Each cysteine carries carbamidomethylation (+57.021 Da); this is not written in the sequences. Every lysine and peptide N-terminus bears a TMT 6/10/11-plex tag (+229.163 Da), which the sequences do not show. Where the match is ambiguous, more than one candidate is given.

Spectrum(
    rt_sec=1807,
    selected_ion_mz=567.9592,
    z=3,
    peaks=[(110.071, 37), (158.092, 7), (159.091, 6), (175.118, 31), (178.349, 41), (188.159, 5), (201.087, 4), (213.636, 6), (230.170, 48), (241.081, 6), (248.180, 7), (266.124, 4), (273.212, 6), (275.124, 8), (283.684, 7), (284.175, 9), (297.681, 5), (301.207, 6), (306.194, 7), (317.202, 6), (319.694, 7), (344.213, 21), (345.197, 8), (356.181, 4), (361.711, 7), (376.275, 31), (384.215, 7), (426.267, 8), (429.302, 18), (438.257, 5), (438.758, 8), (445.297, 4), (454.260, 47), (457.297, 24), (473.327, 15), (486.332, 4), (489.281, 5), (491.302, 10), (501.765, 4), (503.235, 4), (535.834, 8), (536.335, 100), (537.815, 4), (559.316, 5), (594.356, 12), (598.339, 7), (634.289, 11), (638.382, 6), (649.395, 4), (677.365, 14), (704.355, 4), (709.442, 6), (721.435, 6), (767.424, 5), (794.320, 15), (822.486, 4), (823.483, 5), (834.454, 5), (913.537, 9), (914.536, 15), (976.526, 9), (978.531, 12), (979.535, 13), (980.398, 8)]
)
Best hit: SHLAEEEGEDK
Confidence: 0.99
Theoretical neutral mass: 1700.8623 Da; Precursor mass error: -3.8 ppm; Matched intensity: 30%; Bonds covered: 8 of 10; Precursor neutral mass: 1700.856 Da; Order not shown by the fragments: G8-E9
Peak labels:
376.275: y1
491.302: y2
677.365: y4
317.202: b1
454.260: b2
284.175: b3 2+
638.382: b4
319.694: b4 2+
767.424: b5
384.215: b5 2+
426.267: a2
110.071: immonium H
230.170: intact tag

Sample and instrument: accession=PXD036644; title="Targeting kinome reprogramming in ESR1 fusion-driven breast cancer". Species in the dataset: Homo sapiens and Mus musculus. Sample details: material: patient-derived xenograft tumor; clinical group: ER-positive breast cancer; fraction: 04. Protease for the digest: trypsin. Fragmentation was carried out by HCD, with LTQ Orbitrap as the instrument.